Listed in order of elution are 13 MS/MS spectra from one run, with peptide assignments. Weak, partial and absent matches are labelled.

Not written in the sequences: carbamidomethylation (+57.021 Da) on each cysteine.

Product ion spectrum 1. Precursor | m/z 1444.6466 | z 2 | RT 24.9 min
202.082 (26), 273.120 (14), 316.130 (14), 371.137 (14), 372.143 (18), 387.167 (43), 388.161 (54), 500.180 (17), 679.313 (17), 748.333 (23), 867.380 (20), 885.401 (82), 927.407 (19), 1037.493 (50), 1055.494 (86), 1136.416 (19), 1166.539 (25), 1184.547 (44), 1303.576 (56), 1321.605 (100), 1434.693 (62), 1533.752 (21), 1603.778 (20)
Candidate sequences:
  SNWEAGNTFTCSVLHEGLHN(-17.03)HHTEK: speculative
Labelled peaks:
202.082 26 b2
273.120 14 internal-GNT
316.130 14 internal-WE
371.137 14 b3-NH3
372.143 18 internal-HN(-17.03)H
387.167 43 internal-WEA
388.161 54 b3
500.180 17 b4-NH3
679.313 17 none
748.333 23 y6
867.380 20 y7-H2O
885.401 82 y7
927.407 19 none
1037.493 50 y9-H2O
1055.494 86 y9
1136.416 19 none
1166.539 25 y10-H2O
1184.547 44 y10
1303.576 56 y11-H2O
1321.605 100 y11
1434.693 62 y12
1533.752 21 y13
1603.778 20 y14-NH3

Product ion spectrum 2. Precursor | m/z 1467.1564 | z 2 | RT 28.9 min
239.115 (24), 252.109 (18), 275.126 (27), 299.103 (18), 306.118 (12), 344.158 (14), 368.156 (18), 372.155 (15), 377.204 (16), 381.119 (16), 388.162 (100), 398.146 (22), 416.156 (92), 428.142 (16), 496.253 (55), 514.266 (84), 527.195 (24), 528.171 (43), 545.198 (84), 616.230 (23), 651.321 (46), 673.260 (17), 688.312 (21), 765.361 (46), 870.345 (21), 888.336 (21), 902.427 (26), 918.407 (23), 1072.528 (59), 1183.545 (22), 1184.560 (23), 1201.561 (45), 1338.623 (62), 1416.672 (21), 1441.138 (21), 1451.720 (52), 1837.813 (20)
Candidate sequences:
  (+27.99)-SNWEAGNTFTCSVLHEGLHNHHTEK: good
  S(+27.99)NWEAGNTFTCSVLHEGLHNHHTEK: speculative
Modified residues: formylation on the N-terminus | Residues whose order the peaks leave open: S1-W3, N7-T8, F9-V13, G17-L18, T23-K25
Labelled peaks for the first candidate:
239.115 24 internal-HT
252.109 18 internal-HN
275.126 27 internal-HH
299.103 18 none
306.118 12 none
344.158 14 internal-AGNT
368.156 18 internal-HTE
372.155 15 internal-EAGN
377.204 16 y3
381.119 16 none
388.162 100 a3
398.146 22 b3-H2O
416.156 92 b3
428.142 16 none
496.253 55 y4-H2O
514.266 84 y4
527.195 24 b4-H2O
528.171 43 b4-NH3
545.198 84 b4
616.230 23 b5
651.321 46 y5
673.260 17 b6
688.312 21 none
765.361 46 y6
870.345 21 b8-H2O
888.336 21 b8
902.427 26 y7
918.407 23 none
1072.528 59 y9
1183.545 22 y10-H2O
1184.560 23 y10-NH3
1201.561 45 y10
1338.623 62 y11
1416.672 21 none
1441.138 21 none
1451.720 52 y12
1837.813 20 none

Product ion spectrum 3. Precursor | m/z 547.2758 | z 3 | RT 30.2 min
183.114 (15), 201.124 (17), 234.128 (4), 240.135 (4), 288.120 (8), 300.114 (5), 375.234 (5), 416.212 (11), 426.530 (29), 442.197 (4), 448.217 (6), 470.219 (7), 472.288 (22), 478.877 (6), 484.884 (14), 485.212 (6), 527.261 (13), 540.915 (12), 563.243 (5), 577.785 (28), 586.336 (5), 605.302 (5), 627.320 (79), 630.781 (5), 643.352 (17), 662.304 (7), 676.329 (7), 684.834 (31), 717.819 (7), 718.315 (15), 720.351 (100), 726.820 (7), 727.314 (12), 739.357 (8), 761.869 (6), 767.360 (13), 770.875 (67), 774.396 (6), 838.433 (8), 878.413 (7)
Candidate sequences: no peptide assigned

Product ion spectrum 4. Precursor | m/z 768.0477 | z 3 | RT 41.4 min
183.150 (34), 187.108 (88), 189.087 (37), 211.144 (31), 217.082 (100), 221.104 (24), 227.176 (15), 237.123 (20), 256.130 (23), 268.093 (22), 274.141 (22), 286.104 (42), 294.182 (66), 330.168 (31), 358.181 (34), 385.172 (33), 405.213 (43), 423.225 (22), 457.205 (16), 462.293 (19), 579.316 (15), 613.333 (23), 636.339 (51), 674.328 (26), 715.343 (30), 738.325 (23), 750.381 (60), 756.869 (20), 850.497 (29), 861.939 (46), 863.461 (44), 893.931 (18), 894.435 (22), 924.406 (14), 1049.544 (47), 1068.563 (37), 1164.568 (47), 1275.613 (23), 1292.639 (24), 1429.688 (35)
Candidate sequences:
  SVSELPIM(+15.99)HQDWLNGK(+27.99)EFK: good
Modified residues: oxidation on M8 and formylation on K16 | Residues whose order the peaks leave open: S1-V2, E4-L5, P6-M8, F18-K19
Labelled peaks:
183.150 34 internal-LP-CO
187.108 88 b2
189.087 37 internal-SE-CO
211.144 31 internal-LP
217.082 100 internal-SE
221.104 24 none
227.176 15 none
237.123 20 none
256.130 23 b3-H2O
268.093 22 none
274.141 22 b3
286.104 42 none
294.182 66 y2
330.168 31 internal-SEL
358.181 34 internal-PIM(+15.99)
385.172 33 b4-H2O
405.213 43 y3-H2O
423.225 22 y3
457.205 16 internal-NGK(+27.99)E
462.293 19 none
579.316 15 y4
613.333 23 none
636.339 51 y5
674.328 26 none
715.343 30 y11 2+
738.325 23 internal-PIM(+15.99)HQD
750.381 60 y6
756.869 20 none
850.497 29 none
861.939 46 y14-CH4SO 2+
863.461 44 y7
893.931 18 y14 2+
894.435 22 y14 2+ M+1
924.406 14 none
1049.544 47 y8
1068.563 37 none
1164.568 47 y9
1275.613 23 y10-NH3
1292.639 24 y10
1429.688 35 y11

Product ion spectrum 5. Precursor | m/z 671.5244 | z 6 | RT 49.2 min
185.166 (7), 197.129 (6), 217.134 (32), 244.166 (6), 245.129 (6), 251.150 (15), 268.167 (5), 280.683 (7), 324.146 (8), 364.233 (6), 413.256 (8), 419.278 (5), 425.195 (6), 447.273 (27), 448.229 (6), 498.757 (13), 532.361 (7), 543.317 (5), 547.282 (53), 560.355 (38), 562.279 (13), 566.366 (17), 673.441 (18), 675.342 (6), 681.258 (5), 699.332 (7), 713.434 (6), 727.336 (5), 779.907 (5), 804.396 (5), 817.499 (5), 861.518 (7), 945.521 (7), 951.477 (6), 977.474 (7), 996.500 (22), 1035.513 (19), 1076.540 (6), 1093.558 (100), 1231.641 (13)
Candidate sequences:
  GVPVLHLISTPFPAVWHTPADTEVNLHPPTVHNLCR as its M+2 isotope: tentative
Labelled peaks:
185.166 7 none
197.129 6 internal-VP
217.134 32 internal-PF-CO
244.166 6 none
245.129 6 internal-PF
251.150 15 internal-LH
268.167 5 internal-PAV
280.683 7 none
324.146 8 internal-WH
364.233 6 internal-LHL
413.256 8 none
419.278 5 none
425.195 6 internal-WHT
447.273 27 internal-PVLH
448.229 6 y3
498.757 13 y8 2+
532.361 7 none
543.317 5 none
547.282 53 y9 2+
560.355 38 internal-PVLHL
562.279 13 y4
566.366 17 none
673.441 18 internal-PVLHLI
675.342 6 none
681.258 5 none
699.332 7 y5
713.434 6 none
727.336 5 none
779.907 5 none
804.396 5 none
817.499 5 none
861.518 7 none
945.521 7 none
951.477 6 y16 2+
977.474 7 none
996.500 22 y8
1035.513 19 y18 2+
1076.540 6 y9-NH3
1093.558 100 y9
1231.641 13 none

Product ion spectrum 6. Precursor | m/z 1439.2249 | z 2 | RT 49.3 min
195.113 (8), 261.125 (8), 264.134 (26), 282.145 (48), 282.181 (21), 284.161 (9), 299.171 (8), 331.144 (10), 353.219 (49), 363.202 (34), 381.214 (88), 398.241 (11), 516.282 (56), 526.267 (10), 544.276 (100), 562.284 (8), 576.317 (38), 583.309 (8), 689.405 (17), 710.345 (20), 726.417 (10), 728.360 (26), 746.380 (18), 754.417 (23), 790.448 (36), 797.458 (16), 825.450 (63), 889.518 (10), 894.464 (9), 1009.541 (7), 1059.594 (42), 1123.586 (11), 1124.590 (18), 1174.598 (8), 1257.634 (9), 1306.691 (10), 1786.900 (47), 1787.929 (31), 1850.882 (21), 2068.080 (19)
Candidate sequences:
  TTPPSVYPLAPGSAAQTNSM(+15.99)VTLGCLVK as its M+1 isotope: fair
  (+26.02)-TTAPSVYPLAPVCGDTTGSSVTLGCLVK: speculative
Labelled peaks for the first candidate:
195.113 8 none
261.125 8 none
264.134 26 none
282.145 48 b3-H2O
282.181 21 internal-PLA
284.161 9 internal-PSV
299.171 8 none
331.144 10 internal-LGC
353.219 49 none
363.202 34 none
381.214 88 internal-PPSV
398.241 11 none
516.282 56 none
526.267 10 none
544.276 100 internal-PPSVY
562.284 8 none
576.317 38 y5
583.309 8 b6
689.405 17 y6
710.345 20 none
726.417 10 none
728.360 26 b7-H2O
746.380 18 b7
754.417 23 none
790.448 36 y7
797.458 16 none
825.450 63 none
889.518 10 y8
894.464 9 none
1009.541 7 b10-H2O
1059.594 42 y10-CH4SO
1123.586 11 y10
1124.590 18 b11
1174.598 8 none
1257.634 9 none
1306.691 10 none
1786.900 47 none
1787.929 31 none
1850.882 21 none
2068.080 19 none

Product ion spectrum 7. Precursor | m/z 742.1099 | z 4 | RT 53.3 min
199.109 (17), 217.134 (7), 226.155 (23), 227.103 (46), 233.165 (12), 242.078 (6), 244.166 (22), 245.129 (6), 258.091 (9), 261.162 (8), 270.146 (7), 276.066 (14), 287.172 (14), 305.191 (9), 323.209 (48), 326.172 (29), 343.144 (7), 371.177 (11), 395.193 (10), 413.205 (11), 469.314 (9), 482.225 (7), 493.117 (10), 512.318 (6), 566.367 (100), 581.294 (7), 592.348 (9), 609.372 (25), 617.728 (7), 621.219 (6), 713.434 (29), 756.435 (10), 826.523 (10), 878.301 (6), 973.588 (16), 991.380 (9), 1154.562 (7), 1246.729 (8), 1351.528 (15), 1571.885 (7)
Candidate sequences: no peptide assigned

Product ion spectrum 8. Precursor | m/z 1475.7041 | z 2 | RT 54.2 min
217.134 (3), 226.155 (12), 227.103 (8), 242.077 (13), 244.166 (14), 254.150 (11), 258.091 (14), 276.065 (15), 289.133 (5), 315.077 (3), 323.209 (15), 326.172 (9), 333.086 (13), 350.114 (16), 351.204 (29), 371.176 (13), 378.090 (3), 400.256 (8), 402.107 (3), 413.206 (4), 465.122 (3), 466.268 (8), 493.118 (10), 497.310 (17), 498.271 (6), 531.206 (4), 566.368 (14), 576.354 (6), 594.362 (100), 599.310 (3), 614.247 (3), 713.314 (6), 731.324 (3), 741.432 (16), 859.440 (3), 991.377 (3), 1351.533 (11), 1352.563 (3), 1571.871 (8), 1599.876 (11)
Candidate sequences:
  DCGCKPCICTVPEVSSVFIFPPK(+27.99)PK: speculative
  DCGCKPCICTVPEVSSVFIFPPKPK(+27.99): speculative
Labelled peaks for the first candidate:
217.134 3 none
226.155 12 y2-H2O
227.103 8 internal-PE
242.077 13 none
244.166 14 y2
254.150 11 internal-PK(+27.99)
258.091 14 internal-PC
276.065 15 b2
289.133 5 internal-CK
315.077 3 b3-H2O
323.209 15 none
326.172 9 internal-VPE
333.086 13 b3
350.114 16 none
351.204 29 internal-PPK(+27.99)
371.176 13 internal-PCI
378.090 3 internal-CGC
400.256 8 y3
402.107 3 none
413.206 4 internal-PEVS
465.122 3 a4
466.268 8 none
493.118 10 b4
497.310 17 y4
498.271 6 internal-FPPK(+27.99)
531.206 4 internal-PCIC
566.368 14 none
576.354 6 none
594.362 100 y5
599.310 3 none
614.247 3 none
713.314 6 none
731.324 3 internal-PCICTV
741.432 16 y6
859.440 3 none
991.377 3 b8
1351.533 11 b11
1352.563 3 none
1571.871 8 none
1599.876 11 y14

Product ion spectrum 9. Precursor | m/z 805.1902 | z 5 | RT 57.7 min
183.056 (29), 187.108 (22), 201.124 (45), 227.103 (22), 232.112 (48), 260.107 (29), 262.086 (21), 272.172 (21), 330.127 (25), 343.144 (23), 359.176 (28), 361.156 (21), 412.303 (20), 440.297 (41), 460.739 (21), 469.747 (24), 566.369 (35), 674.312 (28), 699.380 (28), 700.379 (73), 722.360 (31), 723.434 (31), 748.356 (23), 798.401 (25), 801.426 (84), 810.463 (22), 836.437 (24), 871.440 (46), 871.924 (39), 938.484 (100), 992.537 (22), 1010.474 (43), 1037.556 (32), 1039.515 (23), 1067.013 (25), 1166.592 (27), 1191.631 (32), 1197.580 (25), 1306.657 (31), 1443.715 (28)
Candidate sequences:
  LRGLPWSCSVEDVQNFLSDCTIHDGAAGVHFIYTR as its M+1 isotope: fair
Labelled peaks:
183.056 29 none
187.108 22 none
201.124 45 none
227.103 22 none
232.112 48 none
260.107 29 none
262.086 21 none
272.172 21 none
330.127 25 none
343.144 23 none
359.176 28 none
361.156 21 none
412.303 20 a4
440.297 41 b4
460.739 21 none
469.747 24 none
566.369 35 none
674.312 28 none
699.380 28 y5
700.379 73 y5 M+1
722.360 31 y13 2+
723.434 31 b6
748.356 23 none
798.401 25 none
801.426 84 none
810.463 22 b7
836.437 24 y6
871.440 46 none
871.924 39 none
938.484 100 none
992.537 22 y8
1010.474 43 y18 2+
1037.556 32 none
1039.515 23 b9-H2O
1067.013 25 y19 2+
1166.592 27 none
1191.631 32 y11
1197.580 25 y21 2+
1306.657 31 y12
1443.715 28 y13

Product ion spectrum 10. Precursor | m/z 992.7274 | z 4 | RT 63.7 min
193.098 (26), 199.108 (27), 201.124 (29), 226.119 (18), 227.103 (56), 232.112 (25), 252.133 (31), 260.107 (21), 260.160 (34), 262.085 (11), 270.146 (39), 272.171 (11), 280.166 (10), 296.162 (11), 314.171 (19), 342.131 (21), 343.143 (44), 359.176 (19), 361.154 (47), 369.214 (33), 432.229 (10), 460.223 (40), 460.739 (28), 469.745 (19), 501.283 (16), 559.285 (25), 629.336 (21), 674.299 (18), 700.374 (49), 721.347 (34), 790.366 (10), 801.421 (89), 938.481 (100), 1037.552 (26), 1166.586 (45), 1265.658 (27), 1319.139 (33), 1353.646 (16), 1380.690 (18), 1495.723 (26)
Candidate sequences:
  VTCVVVDISKDDPEVQFSWFVDDVEVHTAQTQPR and a sodium ion in place of a proton (+21.982 Da), position not fixed by the fragments: good
Labelled peaks:
193.098 26 none
199.108 27 none
201.124 29 b2
226.119 18 internal-QP
227.103 56 none
232.112 25 internal-CV-CO
252.133 31 none
260.107 21 internal-CV
260.160 34 none
262.085 11 internal-TC
270.146 39 none
272.171 11 y2
280.166 10 none
296.162 11 none
314.171 19 internal-VVD
342.131 21 none
343.143 44 b3-H2O
359.176 19 internal-CVV
361.154 47 b3
369.214 33 none
432.229 10 a4
460.223 40 b4
460.739 28 y8-H2O 2+
469.745 19 y8 2+
501.283 16 y4
559.285 25 b5
629.336 21 y5
674.299 18 none
700.374 49 y6
721.347 34 y18 3+
790.366 10 b14 2+
801.421 89 y7
938.481 100 y8
1037.552 26 y9
1166.586 45 y10
1265.658 27 y11
1319.139 33 none
1353.646 16 none
1380.690 18 y12
1495.723 26 y13

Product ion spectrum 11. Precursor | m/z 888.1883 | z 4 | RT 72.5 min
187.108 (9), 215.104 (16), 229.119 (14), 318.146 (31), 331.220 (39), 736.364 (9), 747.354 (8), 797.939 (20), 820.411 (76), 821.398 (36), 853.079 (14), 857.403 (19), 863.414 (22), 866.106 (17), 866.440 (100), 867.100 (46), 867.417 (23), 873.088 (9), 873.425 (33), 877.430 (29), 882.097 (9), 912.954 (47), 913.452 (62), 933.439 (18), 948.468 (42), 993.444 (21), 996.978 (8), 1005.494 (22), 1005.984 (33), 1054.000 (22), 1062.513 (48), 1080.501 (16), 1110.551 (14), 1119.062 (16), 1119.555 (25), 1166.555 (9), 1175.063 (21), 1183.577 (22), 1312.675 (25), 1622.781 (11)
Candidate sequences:
  ATYATSDFTLLELNNAANPAFNLFWAGW(+3.99)DRR: speculative
Labelled peaks:
187.108 9 none
215.104 16 none
229.119 14 none
318.146 31 b3-H2O
331.220 39 y2
736.364 9 y11 2+
747.354 8 y6-NH3
797.939 20 none
820.411 76 y13 2+
821.398 36 none
853.079 14 none
857.403 19 none
863.414 22 none
866.106 17 none
866.440 100 none
867.100 46 none
867.417 23 none
873.088 9 none
873.425 33 none
877.430 29 y14 2+
882.097 9 none
912.954 47 y15 2+
913.452 62 y15 2+ M+1
933.439 18 y7-NH3
948.468 42 y16 2+
993.444 21 none
996.978 8 y17-NH3 2+
1005.494 22 y17 2+
1005.984 33 none
1054.000 22 y18-NH3 2+
1062.513 48 y18 2+
1080.501 16 y8-NH3
1110.551 14 y19-NH3 2+
1119.062 16 y19 2+
1119.555 25 y19 2+ M+1
1166.555 9 none
1175.063 21 y20-NH3 2+
1183.577 22 y20 2+
1312.675 25 none
1622.781 11 y13-NH3

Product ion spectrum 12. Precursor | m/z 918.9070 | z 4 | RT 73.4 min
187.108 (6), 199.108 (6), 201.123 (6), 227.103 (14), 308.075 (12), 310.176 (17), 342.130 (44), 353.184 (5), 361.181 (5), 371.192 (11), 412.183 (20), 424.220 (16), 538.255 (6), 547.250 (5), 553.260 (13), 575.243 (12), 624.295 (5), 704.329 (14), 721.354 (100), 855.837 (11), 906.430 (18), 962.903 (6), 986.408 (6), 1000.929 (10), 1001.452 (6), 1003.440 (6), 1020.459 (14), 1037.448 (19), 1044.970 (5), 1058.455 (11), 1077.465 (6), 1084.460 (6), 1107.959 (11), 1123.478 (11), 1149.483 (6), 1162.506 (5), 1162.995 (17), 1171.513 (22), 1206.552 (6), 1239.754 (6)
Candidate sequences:
  VSLTCM(+15.99)ITDFFPEDITVEWQWNGQPAENYK with a calcium ion in place of two protons (+37.947 Da) (unlocalised): tentative
Labelled peaks:
187.108 6 b2
199.108 6 internal-PE-CO
201.123 6 internal-SL
227.103 14 internal-PE
308.075 12 internal-CM(+15.99)
310.176 17 y2
342.130 44 internal-PED
353.184 5 none
361.181 5 y6 2+
371.192 11 none
412.183 20 internal-PAEN
424.220 16 y3
538.255 6 none
547.250 5 none
553.260 13 y4
575.243 12 internal-PAENY
624.295 5 y5
704.329 14 y6-NH3
721.354 100 y6
855.837 11 none
906.430 18 y8
962.903 6 none
986.408 6 none
1000.929 10 y16 2+
1001.452 6 none
1003.440 6 y9-NH3
1020.459 14 y9
1037.448 19 b9
1044.970 5 none
1058.455 11 y17 2+
1077.465 6 none
1084.460 6 none
1107.959 11 none
1123.478 11 none
1149.483 6 none
1162.506 5 y19-H2O 2+
1162.995 17 y19-NH3 2+
1171.513 22 y19 2+
1206.552 6 y10
1239.754 6 none

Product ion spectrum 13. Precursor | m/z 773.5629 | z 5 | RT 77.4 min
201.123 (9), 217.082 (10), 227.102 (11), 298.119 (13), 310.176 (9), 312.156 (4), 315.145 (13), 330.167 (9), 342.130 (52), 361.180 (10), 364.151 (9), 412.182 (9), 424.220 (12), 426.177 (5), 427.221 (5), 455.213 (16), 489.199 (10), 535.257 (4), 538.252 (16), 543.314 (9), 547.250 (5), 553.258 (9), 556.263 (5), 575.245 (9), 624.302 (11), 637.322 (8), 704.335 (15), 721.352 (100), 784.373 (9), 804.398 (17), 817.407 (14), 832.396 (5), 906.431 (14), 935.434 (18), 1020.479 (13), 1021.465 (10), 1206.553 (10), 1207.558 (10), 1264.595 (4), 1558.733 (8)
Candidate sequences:
  DKVSLTCMITDFFPEDITVEWQWNGQPAENYK as its M+2 isotope: good
Modified residues: only the fixed ones | Residues whose order the peaks leave open: D1-L5, T6-C7, I9-D11, P14-Q22, G25-Q26, Y31-K32
Labelled peaks:
201.123 9 internal-SL
217.082 10 internal-TD
227.102 11 b2-NH3
298.119 13 none
310.176 9 y2
312.156 4 internal-ITD-H2O
315.145 13 internal-WQ
330.167 9 internal-ITD
342.130 52 internal-PED
361.180 10 y6 2+
364.151 9 internal-TDF
412.182 9 internal-PAEN
424.220 12 y3
426.177 5 none
427.221 5 none
455.213 16 internal-PEDI
489.199 10 internal-FPED
535.257 4 y4-H2O
538.252 16 none
543.314 9 b5
547.250 5 none
553.258 9 y4
556.263 5 internal-PEDIT
575.245 9 internal-PAENY
624.302 11 y5
637.322 8 none
704.335 15 none
721.352 100 y6
784.373 9 none
804.398 17 b7
817.407 14 none
832.396 5 none
906.431 14 y8
935.434 18 b8
1020.479 13 y9
1021.465 10 none
1206.553 10 y10
1207.558 10 y10 M+1
1264.595 4 b11
1558.733 8 b13

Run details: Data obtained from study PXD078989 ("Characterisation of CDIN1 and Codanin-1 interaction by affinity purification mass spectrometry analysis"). This sample is of Homo sapiens origin. FLAG-M2 magnetic bead immunoprecipitation; on-bead urea denaturation, TCEP reduction, chloroacetamide alkylation, LysC/trypsin digestion, C18 stage tip cleanup (SP3 for detergent-containing samples); LC-MS/MS on Q Exactive. Conditions of this sample: strain: HUDEP-2. Enzymatic digestion was performed using trypsin. Instrument: Q Exactive; fragmentation: HCD.